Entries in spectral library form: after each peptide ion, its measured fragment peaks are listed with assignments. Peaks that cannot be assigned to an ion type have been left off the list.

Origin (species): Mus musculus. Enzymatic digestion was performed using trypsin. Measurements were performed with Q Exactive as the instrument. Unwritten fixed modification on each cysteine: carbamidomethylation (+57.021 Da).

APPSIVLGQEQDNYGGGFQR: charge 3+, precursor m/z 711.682
169.097, 11 = b2
175.118, 8 = y1
185.092, 4 = internal PS
186.087, 7 = internal GQ
240.098, 5 = internal QE-H2O
258.107, 4 = internal QE
264.133, 4 = internal PPS-H2O
266.149, 5 = b3
282.144, 5 = internal PPS
286.151, 3 = y2-NH3
298.173, 4 = internal PSI
299.171, 6 = internal LGQ
303.177, 4 = y2
315.130, 5 = internal GQE
353.182, 3 = b4
395.227, 9 = internal PPSI
397.243, 7 = internal PSIV
428.214, 4 = internal LGQE
438.271, 4 = a5
448.256, 7 = b5-H2O
466.266, 8 = b5
494.299, 12 = internal PPSIV
507.266, 8 = y4
537.341, 4 = a6
564.288, 24 = y5
565.337, 22 = b6
607.383, 6 = internal PPSIVL
621.308, 100 = y6
650.425, 6 = a7
660.403, 5 = b7-H2O
678.418, 24 = b7
735.437, 4 = b8
784.370, 29 = y7
863.495, 7 = b9
881.382, 5 = y8-NH3
898.413, 17 = y8
974.460, 4 = y18-NH3++
992.535, 7 = b10
996.413, 9 = y9-NH3
1013.437, 20 = y9
1103.578, 4 = b11-NH3
1124.479, 9 = y10-NH3
1141.505, 6 = y10
1253.529, 6 = y11-NH3
1270.550, 6 = y11
1349.673, 4 = b13
1438.608, 4 = y13-NH3
ID confidence: 99%

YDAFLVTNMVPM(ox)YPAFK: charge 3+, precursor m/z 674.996
251.103, 5 = a2
279.097, 18 = b2
294.181, 6 = y2
316.166, 4 = internal PAF
332.196, 4 = internal AFL
334.140, 7 = internal DAF
347.136, 7 = internal TNM
350.134, 10 = b3
403.217, 6 = y7-CH4SO++
408.157, 7 = internal PM(ox)Y
435.214, 34 = y7++
446.208, 4 = internal VTNM
447.223, 8 = internal DAFL
462.271, 32 = y4
497.201, 4 = b4
576.247, 5 = internal PM(ox)YPA
582.291, 5 = a5
610.285, 9 = b5
625.333, 12 = y5
709.354, 12 = b6
723.311, 8 = internal PM(ox)YPAF
792.387, 6 = b7-H2O
805.423, 47 = y7-CH4SO
810.402, 4 = b7
869.421, 100 = y7
924.444, 11 = b8
968.486, 7 = y8
1055.483, 13 = b9
ID confidence: 99%

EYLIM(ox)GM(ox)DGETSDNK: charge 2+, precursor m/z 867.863
129.102, 12 = y1-H2O
261.156, 21 = y2
265.118, 40 = a2
293.112, 100 = b2
376.184, 11 = y3
388.187, 28 = b3-H2O
406.196, 73 = b3
463.212, 25 = y4
501.270, 23 = b4-H2O
519.281, 14 = b4
564.261, 35 = y5
608.723, 13 = y11++
665.267, 14 = y12++
665.774, 17 = y12++ M+1
750.327, 34 = y7
865.346, 29 = y8
1005.403, 23 = y10-CH4SO
1012.403, 16 = y9
1069.398, 47 = y10
1152.448, 39 = y11-CH4SO
1216.455, 72 = y11
1329.518, 20 = y12
ID confidence: 99%